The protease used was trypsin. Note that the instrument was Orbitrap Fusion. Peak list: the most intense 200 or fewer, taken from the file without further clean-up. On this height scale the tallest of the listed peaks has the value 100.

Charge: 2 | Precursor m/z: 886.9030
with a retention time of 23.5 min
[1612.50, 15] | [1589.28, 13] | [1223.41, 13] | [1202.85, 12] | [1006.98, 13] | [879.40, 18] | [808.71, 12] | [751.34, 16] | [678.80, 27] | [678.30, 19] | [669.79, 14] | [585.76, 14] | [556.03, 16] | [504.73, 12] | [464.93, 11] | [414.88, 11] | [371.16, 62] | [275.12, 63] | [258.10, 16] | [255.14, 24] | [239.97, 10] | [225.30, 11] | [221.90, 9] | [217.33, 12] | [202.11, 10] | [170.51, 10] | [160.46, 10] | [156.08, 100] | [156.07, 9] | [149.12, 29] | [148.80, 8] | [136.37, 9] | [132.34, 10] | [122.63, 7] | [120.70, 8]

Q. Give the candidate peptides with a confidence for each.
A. HHNPQHQQYANYVH (99%)

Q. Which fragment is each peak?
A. y1 156.08, y2 255.14, b2 275.12, b3-H2O 371.16, b9^2 585.76, b11-NH3^2 669.79, b11^2 678.30, b11^2 M+1 678.80, b6 751.34, b7 879.40

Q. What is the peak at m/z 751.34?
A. At m/z 751.34: b6, corresponding to the first 6 residues (HHNPQH), charge 1+.